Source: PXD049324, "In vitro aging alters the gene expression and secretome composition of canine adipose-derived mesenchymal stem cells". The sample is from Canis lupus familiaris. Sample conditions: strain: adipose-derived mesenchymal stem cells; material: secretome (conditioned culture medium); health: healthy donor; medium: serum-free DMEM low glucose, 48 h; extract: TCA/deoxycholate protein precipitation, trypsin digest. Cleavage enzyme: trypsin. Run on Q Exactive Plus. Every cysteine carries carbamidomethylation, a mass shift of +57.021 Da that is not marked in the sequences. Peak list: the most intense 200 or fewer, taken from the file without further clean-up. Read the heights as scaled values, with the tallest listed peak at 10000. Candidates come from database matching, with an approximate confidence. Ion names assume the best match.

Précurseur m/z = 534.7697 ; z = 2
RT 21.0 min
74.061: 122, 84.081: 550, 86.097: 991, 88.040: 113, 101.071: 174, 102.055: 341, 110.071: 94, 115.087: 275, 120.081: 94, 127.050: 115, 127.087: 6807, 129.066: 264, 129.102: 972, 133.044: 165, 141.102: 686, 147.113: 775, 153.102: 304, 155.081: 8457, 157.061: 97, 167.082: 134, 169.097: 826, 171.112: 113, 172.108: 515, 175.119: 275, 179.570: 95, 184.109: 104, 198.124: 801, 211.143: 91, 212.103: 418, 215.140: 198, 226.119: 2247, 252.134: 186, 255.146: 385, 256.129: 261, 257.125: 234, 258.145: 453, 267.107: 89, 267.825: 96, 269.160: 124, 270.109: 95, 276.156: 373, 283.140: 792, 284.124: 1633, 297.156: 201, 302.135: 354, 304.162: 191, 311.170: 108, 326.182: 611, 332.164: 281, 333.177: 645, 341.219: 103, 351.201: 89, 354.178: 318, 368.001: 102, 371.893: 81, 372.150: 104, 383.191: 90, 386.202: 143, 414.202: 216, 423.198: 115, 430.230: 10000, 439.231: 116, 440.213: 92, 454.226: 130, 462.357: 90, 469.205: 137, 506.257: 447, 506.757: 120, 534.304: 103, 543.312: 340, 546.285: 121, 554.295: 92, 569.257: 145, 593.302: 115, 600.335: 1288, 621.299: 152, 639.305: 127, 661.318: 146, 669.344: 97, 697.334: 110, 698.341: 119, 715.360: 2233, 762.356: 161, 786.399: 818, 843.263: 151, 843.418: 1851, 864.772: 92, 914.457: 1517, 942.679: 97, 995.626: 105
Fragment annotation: y1 at 147.113; y2 at 276.156; y3 at 333.177; y4 at 430.230; y5 at 543.312; y6 at 600.335; y7 at 715.360; y8 at 786.399; y9 at 843.418; y10 at 914.457; y11²⁺ at 506.257; b2 at 155.081; b3 at 226.119; b4 at 283.140; b5 at 354.178; b6 at 469.205; b8 at 639.305; y1-H2O at 129.102; y2-H2O at 258.145; y7-NH3 at 698.341; b8-H2O at 621.299; a2 at 127.087; a3 at 198.124; a4 at 255.146; a5 at 326.182; int AG-CO at 101.071; int AG at 129.066; int PA-CO at 141.102; int PA at 169.097; int GL at 171.112; int LP at 211.143; int PGE at 284.124; int PAGA at 297.156; int N(+0.98)GLP at 383.191; imm(K-NH3) at 84.081; imm(L/I) at 86.097; imm(E) at 102.055; y11²⁺ 13C at 506.757
Candidates:
1) GPAGAN(+0.98)GLPGEK | 0.99
Modifications: deamidation on N6
Molecular formula: C45H73N13O17
Calculated monoisotopic mass: 1067.5247 Da
Precursor mass error: +0.1 ppm
Explained intensity: 86%
Backbone bonds with an ion: 11 of 11
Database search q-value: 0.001
Protein: Collagen type III alpha 1 chain (COL3A1, A0A8C0MYN9)
Protein positions: 492-503
Measured neutral mass: 1067.525 Da